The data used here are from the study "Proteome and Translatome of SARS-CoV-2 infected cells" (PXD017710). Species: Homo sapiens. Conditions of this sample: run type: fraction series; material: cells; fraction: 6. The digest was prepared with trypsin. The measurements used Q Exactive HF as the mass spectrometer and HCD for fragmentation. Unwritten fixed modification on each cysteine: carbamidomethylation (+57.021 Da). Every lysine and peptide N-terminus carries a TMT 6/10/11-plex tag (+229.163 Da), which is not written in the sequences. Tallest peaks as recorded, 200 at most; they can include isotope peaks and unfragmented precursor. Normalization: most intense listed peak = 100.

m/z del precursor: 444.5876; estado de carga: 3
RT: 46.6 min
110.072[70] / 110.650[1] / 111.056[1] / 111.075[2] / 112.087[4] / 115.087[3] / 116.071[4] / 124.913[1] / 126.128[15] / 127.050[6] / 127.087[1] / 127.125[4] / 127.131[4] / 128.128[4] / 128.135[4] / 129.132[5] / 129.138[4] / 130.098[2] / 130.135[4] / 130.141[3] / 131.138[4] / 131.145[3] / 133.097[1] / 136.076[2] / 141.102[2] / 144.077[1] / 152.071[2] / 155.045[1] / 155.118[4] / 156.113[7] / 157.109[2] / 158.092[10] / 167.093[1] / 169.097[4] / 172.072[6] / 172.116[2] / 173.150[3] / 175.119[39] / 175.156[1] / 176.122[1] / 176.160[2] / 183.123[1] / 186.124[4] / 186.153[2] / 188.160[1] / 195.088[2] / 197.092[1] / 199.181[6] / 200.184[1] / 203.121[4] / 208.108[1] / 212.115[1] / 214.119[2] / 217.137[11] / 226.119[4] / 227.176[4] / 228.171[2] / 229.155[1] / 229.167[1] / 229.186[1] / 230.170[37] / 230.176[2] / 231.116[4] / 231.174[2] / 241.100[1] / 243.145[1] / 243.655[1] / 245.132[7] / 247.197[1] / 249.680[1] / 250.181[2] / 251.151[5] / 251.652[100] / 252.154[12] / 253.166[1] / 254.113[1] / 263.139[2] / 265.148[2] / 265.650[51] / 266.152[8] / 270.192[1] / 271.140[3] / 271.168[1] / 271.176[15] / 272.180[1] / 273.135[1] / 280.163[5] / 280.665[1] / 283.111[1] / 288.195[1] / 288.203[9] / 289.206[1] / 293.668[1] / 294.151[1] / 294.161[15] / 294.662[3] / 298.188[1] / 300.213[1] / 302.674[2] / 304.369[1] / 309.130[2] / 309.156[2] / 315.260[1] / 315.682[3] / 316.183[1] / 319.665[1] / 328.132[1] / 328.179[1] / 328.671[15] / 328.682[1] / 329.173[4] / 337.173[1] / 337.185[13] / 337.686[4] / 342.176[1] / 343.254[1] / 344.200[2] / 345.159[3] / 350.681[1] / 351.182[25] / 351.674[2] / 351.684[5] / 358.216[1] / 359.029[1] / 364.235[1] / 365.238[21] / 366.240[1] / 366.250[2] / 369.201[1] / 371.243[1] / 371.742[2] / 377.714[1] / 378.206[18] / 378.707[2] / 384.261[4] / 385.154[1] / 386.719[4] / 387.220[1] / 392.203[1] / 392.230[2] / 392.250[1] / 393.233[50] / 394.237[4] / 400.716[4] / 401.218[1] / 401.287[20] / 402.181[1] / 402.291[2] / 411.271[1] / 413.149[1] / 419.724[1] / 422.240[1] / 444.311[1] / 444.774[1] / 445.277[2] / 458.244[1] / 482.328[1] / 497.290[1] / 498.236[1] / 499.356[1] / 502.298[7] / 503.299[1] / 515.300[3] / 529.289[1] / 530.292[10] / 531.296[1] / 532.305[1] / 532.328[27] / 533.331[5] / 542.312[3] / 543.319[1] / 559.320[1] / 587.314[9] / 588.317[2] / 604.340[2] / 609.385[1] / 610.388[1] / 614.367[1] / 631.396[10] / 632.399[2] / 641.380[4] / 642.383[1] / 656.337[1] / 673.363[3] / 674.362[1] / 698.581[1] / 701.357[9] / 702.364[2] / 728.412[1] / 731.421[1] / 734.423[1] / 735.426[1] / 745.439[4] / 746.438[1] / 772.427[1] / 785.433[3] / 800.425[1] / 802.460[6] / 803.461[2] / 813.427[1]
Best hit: YHGNVMLLR - 99%
Modified residues: only the fixed ones; Molecular formula: C57[13C]4H99N16[15N]O14S; Share of listed intensity explained: 66%; Bond coverage: 8 of 8; Protein match: Fatty acid synthase (FASN, P49327); Organism: Homo sapiens; Order taken from the database: none
Explained peaks:
- 110.072: Imm-H
- 265.650: b2^2
- 393.233: b1
- 175.119: y1
- 230.170: cleaved tag
- 532.328: y4
- 351.182: b4^2
- 365.238: a1
- 401.287: y3
- 294.161: b3^2
- 271.176: y2-NH3
- 126.128: tag reporter
- 217.137: int. ML-CO
- 158.092: y1-NH3
- 530.292: b2
- 631.396: y5
- 701.357: b4
- 288.203: y2
- 587.314: b3
- 266.152: b2^2 13C
- 245.132: int. ML
- 502.298: a2
- 199.181: int. LL-CO
- 802.460: y7
- 172.072: int. GN
- 351.684: b4^2 13C
- 533.331: y4 13C
- 129.132: tag reporter
- 131.138: tag reporter
- 384.261: y3-NH3
- 129.138: tag reporter
- 394.237: b1 13C
- 231.116: int. VM
- 127.125: tag reporter
- 112.087: Imm-R-NH3
- 128.135: tag reporter
- 186.124: int. NV-CO
- 128.128: tag reporter
- 400.716: b5^2
- 127.131: tag reporter
- 227.176: int. LL
- 130.135: tag reporter
- 745.439: y6
- 203.121: int. VM-CO
- 294.662: b3^2 13C
- 130.141: tag reporter
- 515.300: y4-NH3
- 345.159: int. NVM
- 673.363: a4
- 131.145: tag reporter
- 271.140: int. GNV
- 785.433: y7-NH3
- 632.399: y5 13C
- 214.119: int. NV
- 111.075: Imm-H 13C
- 702.364: b4 13C
- 195.088: int. HG
- 402.291: y3 13C
- 231.174: cleaved tag 13C
- 157.109: y1-H2O
- 309.130: int. HGN
- 803.461: y7 13C
- 136.076: Imm-Y
- 588.317: b3 13C
- 344.200: int. VML
- 531.296: b2 13C
- 772.427: a5
- 342.176: b4-H2O^2
- 176.122: y1 13C
- 800.425: b5
- 358.216: int. MLL
- 559.320: a3
- 289.206: y2 13C
- 402.181: int. GNVM
- 392.203: b5-NH3^2
- 272.180: y2-NH3 13C
- 144.077: int. GN-CO
- 728.412: y6-NH3
- 503.299: a2 13C
- 366.240: a1 13C
- 200.184: int. LL-CO 13C
- 270.192: y2-H2O
- 167.093: int. HG-CO
- 458.244: int. NVML
- 614.367: y5-NH3
- 746.438: y6 13C
- 674.362: a4 13C
- 401.218: b5^2 13C